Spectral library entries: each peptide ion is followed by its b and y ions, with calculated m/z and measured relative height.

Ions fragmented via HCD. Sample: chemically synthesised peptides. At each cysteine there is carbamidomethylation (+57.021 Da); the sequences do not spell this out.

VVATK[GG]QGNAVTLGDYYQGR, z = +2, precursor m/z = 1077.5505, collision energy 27
175.119|4 = y(1)
199.144|11 = b(2)
232.140|18 = y(2)
270.181|7 = b(3)
360.199|14 = y(3)
371.229|2 = b(4)
523.262|17 = y(4)
613.367|14 = b(5)
686.326|31 = y(5)
741.425|15 = b(6)
798.447|5 = b(7)
801.353|9 = y(6)
858.374|70 = y(7)
892.440|13 = y(15)++
912.490|9 = b(8)
942.964|17 = y(16)++
971.458|32 = y(8)
978.482|24 = y(17)++
983.527|14 = b(9)
1028.016|4 = y(18)++
1072.506|100 = y(9)
1082.595|18 = b(10)
1171.574|37 = y(10)
1183.643|6 = b(11)
1242.611|27 = y(11)
1296.727|9 = b(12)
1353.749|3 = b(13)
1356.654|14 = y(12)
1413.676|55 = y(13)
1541.734|34 = y(14)
1783.872|3 = y(15)

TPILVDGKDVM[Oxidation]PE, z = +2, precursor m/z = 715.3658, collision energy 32
148.060|6 = y(1)
199.108|26 = b(2)
245.113|100 = y(2)
312.192|43 = b(3)
392.149|11 = y(3)
425.276|28 = b(4)
470.261|1 = b(9)++
524.344|8 = b(5)
639.371|5 = b(6)
664.842|2 = y(12)++
791.360|9 = y(7)
824.488|2 = b(8)
906.387|19 = y(8)
939.515|5 = b(9)
1005.456|21 = y(9)
1038.583|7 = b(10)
1118.540|13 = y(10)
1185.618|13 = b(11)
1231.624|4 = y(11)

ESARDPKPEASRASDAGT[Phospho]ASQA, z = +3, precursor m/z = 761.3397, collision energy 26
218.114|17 = y(2)
288.119|4 = b(3)
305.146|11 = y(3)
559.247|100 = b(5)
656.300|8 = b(6)
685.255|5 = y(7)
749.812|6 = y(15)++
784.395|9 = b(7)
799.382|16 = b(15)++
834.900|5 = b(16)++
862.386|66 = y(17)++
863.411|19 = b(17)++
989.437|10 = b(19)++
1032.953|11 = b(20)++
1033.469|13 = y(20)++

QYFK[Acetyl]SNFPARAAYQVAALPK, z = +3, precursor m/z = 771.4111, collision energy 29
147.113|9 = y(1)
244.166|100 = y(2)
292.129|13 = b(2)
357.250|9 = y(3)
428.287|5 = y(4)
439.198|12 = b(3)
499.324|6 = y(5)
598.392|5 = y(6)
629.867|2 = y(12)++
641.322|1 = b(10)++
678.393|33 = y(13)++
712.359|8 = b(12)++
726.451|4 = y(7)
751.928|14 = y(14)++
808.949|18 = y(15)++
852.465|78 = y(16)++
857.920|2 = b(14)++
889.514|6 = y(8)
937.518|31 = y(17)++
1011.052|37 = y(18)++

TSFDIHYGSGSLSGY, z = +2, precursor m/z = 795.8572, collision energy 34
182.081|100 = y(1)
189.087|23 = b(2)
239.103|58 = y(2)
326.135|19 = y(3)
439.219|2 = y(4)
451.182|18 = b(4)
564.266|6 = b(5)
701.325|26 = b(6)
864.389|18 = b(7)
890.389|2 = y(9)
921.410|6 = b(8)
1008.442|5 = b(9)
1027.448|3 = y(10)
1065.464|5 = b(10)
1140.532|2 = y(11)
1152.496|15 = b(11)
1255.559|2 = y(12)
1265.580|3 = b(12)
1352.612|1 = b(13)
1402.627|1 = y(13)
1409.633|1 = b(14)

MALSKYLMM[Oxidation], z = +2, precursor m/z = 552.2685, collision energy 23
166.053|37 = y(1)
203.085|70 = b(2)
297.094|23 = y(2)
316.169|20 = b(3)
403.201|6 = b(4)
410.178|3 = y(3)
451.230|22 = y(7)++
486.748|2 = y(8)++
531.296|2 = b(5)
573.241|5 = y(4)
694.359|4 = b(6)
701.336|14 = y(5)
788.368|73 = y(6)
807.443|22 = b(7)
901.452|100 = y(7)
938.484|31 = b(8)
972.489|39 = y(8)